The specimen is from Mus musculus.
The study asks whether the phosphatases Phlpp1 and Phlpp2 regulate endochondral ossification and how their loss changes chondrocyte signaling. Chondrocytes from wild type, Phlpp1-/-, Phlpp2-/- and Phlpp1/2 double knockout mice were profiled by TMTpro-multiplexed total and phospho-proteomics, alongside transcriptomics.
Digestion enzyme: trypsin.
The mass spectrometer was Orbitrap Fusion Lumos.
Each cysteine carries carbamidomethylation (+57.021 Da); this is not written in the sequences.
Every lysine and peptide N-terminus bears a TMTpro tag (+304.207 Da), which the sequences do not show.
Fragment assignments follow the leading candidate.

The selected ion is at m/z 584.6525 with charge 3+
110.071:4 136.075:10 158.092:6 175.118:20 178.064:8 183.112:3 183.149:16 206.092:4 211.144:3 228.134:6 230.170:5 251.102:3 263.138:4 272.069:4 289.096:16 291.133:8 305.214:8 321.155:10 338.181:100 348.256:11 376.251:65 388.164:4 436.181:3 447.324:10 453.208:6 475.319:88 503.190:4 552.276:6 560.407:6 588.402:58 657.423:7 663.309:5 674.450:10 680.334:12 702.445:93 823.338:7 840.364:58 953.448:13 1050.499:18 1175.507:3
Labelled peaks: 175.118: y(1) +R | 338.181: y(2) +Y | 453.208: y(3) +D | 552.276: y(4) +V | 680.334: y(5) +Q | 840.364: y(6) +C | 953.448: y(7) +L | 1050.499: y(8) +P | 376.251: b(1) +A | 475.319: b(2) +V | 588.402: b(3) +L | 702.445: b(4) +N | 158.092: y(1)-NH3 | 321.155: y(2)-NH3 | 436.181: y(3)-NH3 | 663.309: y(5)-NH3 | 823.338: y(6)-NH3 | 348.256: a(1) | 447.324: a(2) | 560.407: a(3) | 674.450: a(4) | 183.149: internal PL-CO | 211.144: internal PL | 228.134: internal LN | 289.096: internal CQ | 388.164: internal CQV | 503.190: internal CQVD | 136.075: Y immonium | 305.214: tag ion
Possible peptides:
* AVLNPLCQVDYR (99%)
Mods: only the fixed ones; Formula: C71[13C]7H127N19[15N]2O22S; Theoretical neutral mass: 1750.9361 Da; Cleavages seen: 11 of 11; Neutral mass: 1750.936 Da; Residues whose order the peaks leave open: none